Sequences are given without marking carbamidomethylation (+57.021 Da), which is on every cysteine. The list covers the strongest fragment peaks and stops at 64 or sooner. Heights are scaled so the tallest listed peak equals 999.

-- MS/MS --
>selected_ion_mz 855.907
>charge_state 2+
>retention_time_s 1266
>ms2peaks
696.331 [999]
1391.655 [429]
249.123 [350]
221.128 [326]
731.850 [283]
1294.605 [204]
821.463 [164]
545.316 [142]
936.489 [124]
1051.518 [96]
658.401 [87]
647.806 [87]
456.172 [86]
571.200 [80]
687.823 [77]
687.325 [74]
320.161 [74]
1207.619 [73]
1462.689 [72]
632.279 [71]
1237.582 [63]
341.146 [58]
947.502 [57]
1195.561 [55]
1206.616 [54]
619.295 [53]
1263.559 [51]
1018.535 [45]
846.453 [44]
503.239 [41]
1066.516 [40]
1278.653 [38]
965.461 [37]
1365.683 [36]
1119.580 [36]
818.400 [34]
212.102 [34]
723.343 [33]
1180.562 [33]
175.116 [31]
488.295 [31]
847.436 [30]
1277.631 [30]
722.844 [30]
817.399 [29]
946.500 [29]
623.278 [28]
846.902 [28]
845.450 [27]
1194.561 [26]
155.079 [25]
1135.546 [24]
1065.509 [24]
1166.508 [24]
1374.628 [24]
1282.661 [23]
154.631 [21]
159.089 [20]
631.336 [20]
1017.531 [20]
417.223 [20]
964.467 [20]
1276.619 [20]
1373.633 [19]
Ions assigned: 696.331 (y13^2+), 1391.655 (y13), 249.123 (b2), 221.128 (a2), 731.850 (y14^2+), 1294.605 (y12), 821.463 (y7), 545.316 (y5), 936.489 (y8), 1051.518 (y9), 658.401 (y6), 647.806 (y12^2+), 456.172 (internal-PGGED), 571.200 (internal-PGGEDD), 687.823 (y13-NH3^2+), 687.325 (y13-H2O^2+), 320.161 (b3), 1462.689 (y14), 1237.582 (y11), 341.146 (internal-PGGE), 619.295 (y11^2+), 212.102 (internal-PGG), 723.343 (y14-NH3^2+), 1180.562 (y10), 488.295 (y4), 722.844 (y14-H2O^2+), 846.902 (precursor-H2O^2+), 1166.508 (b11), 1374.628 (y13-NH3)
Best match: TFAPGGEDDYLGGQRK (99%)
Modifications: none
Molecular formula: C74H111N21O26
Backbone bonds with an ion: 11 of 15
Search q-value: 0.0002
Measured neutral mass: 1709.799 Da
Order not shown by the fragments: T1-F2, G13-K16

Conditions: Organism(s): Arabidopsis thaliana. Sample conditions: strain: Columbia-0; material: germinating seeds; genotype: wild type; extract: total protein, chloroform/methanol precipitation, tryptic digest. Enzymatic digestion was performed using trypsin. Spectra were recorded on Q Exactive HF using HCD fragmentation.